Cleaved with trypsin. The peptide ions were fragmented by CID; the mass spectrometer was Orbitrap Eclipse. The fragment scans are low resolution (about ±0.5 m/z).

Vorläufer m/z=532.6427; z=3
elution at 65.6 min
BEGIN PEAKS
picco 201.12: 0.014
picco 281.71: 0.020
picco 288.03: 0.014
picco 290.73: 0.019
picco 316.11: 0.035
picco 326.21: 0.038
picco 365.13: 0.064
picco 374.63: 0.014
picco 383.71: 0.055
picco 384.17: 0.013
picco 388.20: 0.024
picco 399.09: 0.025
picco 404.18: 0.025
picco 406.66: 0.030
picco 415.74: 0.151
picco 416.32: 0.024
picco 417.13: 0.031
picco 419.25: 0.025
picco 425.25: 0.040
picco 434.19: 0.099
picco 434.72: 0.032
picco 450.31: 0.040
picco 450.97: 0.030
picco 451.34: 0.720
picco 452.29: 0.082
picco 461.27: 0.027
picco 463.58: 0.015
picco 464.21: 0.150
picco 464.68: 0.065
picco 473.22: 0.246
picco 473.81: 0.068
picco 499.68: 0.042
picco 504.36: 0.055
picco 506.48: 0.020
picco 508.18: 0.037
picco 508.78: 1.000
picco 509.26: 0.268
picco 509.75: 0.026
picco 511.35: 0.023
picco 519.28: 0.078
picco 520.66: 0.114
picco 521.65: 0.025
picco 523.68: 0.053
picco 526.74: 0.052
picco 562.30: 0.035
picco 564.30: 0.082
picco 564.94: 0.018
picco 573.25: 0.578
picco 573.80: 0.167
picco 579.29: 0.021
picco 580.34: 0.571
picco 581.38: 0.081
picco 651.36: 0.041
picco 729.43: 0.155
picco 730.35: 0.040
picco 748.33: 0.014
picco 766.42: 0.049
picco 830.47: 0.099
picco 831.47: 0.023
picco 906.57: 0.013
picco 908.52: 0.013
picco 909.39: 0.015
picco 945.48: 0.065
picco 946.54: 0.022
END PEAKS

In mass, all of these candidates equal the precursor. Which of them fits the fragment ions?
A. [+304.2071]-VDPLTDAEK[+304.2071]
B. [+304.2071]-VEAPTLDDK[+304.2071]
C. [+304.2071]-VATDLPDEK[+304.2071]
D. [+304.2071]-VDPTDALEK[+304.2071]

Option A, [+304.2071]-VDPLTDAEK[+304.2071]. Matched b and y ions per candidate: 13 for A, 2 for B, 4 for C and 5 for D.

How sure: 0.99
Annotation: 451.34 (y1+), 580.34 (y2+), 651.36 (y3+), 326.21 (y3++), 766.42 (y4+), 383.71 (y4++), 434.19 (y5++), 404.18 (b1+), 519.28 (b2+), 729.43 (b4+), 830.47 (b5+), 415.74 (b5++), 945.48 (b6+), 473.22 (b6++), 508.78 (b7++), 573.25 (b8++), 562.30 (y2-H2O+), 464.21 (b6-H2O++), 564.30 (b8-H2O++), 452.29 (y1+ isotope), 581.38 (y2+ isotope), 730.35 (b4+ isotope), 831.47 (b5+ isotope), 946.54 (b6+ isotope)